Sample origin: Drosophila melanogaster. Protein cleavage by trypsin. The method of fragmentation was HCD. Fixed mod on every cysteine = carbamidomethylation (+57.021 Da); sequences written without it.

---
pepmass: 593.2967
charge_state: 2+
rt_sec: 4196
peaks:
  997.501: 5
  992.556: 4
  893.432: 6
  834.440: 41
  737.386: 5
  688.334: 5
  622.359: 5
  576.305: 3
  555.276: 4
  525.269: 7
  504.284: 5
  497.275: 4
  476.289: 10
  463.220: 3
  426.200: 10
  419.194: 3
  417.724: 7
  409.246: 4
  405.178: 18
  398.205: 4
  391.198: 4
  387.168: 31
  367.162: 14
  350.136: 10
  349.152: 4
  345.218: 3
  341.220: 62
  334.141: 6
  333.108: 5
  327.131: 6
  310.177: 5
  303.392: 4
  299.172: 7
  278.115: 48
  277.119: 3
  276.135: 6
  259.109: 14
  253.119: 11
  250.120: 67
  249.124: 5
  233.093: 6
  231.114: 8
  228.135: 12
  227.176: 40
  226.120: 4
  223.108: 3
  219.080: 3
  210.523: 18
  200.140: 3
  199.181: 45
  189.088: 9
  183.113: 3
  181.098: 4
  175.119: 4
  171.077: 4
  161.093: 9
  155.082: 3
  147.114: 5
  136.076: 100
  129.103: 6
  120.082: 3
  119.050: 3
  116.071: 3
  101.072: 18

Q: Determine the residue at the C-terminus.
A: Lysine, K.

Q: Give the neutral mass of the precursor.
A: Subtract 1.00728 from the m/z and multiply the result by 2: 1184.579 Da.

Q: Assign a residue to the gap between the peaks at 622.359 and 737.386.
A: Here the gap is 115.027, a match for aspartate (D) with its residue mass of 115.027.

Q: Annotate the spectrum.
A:
129.103 y1-H2O
136.076 Y immonium
147.114 y1
161.093 a2
171.077 b2-H2O
189.088 b2
310.177 y2
327.131 internal-PDN
334.141 b3-H2O
409.246 y3
417.724 y7 2+
426.200 internal-PDNV
525.269 internal-PDNVV
622.359 y5
688.334 internal-PDNVVY
737.386 y6
834.440 y7
997.501 y8

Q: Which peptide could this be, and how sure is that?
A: TSYPDNVVYK
Confidence in the match: very strong

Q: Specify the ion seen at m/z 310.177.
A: m/z 310.177 represents y2, namely the last 2 residues (YK), charge 1+.